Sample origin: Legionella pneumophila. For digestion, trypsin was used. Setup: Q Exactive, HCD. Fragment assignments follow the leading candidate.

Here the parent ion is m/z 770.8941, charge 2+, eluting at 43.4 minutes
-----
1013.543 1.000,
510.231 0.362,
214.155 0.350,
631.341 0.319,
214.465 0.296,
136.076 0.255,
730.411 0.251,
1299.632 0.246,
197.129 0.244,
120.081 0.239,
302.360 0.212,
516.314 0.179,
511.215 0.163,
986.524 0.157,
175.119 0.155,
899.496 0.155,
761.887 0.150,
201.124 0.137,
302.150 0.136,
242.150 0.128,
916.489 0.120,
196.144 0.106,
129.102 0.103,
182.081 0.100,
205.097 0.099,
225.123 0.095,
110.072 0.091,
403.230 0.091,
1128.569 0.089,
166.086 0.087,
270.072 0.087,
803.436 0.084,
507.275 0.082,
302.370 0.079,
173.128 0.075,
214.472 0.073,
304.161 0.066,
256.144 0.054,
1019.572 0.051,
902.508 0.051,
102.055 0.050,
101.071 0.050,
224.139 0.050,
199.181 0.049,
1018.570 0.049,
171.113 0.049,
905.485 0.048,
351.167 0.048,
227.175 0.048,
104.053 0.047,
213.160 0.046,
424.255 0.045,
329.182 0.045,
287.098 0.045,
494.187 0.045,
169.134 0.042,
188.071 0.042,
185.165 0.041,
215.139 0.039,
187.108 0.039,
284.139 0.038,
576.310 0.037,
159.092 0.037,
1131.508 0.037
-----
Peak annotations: 101.07: a(1); 102.06: imm. E; 159.09: imm. W; 171.11: internal LG; 175.12: y(1); 185.17: internal LV-CO; 213.16: internal LV; 214.16: a(2); 224.14: b(2)-H2O; 225.12: b(2)-NH3; 242.15: b(2); 256.14: internal PW-CO; 284.14: internal PW; 287.10: internal GND; 304.16: y(2); 403.23: y(3); 507.28: y(8)++; 510.23: b(5)-H2O; 511.22: b(5)-NH3; 516.31: y(4); 631.34: y(5); 730.41: y(6); 761.89: precursor-H2O++; 916.49: y(7); 1013.54: y(8); 1128.57: y(9); 1299.63: y(11)
Matches:
- QLGNDPWVDLVER 0.99
Mods: none; Precursor error: +3.6 ppm; Bond coverage: 10 of 12; Measured neutral mass: 1539.774 Da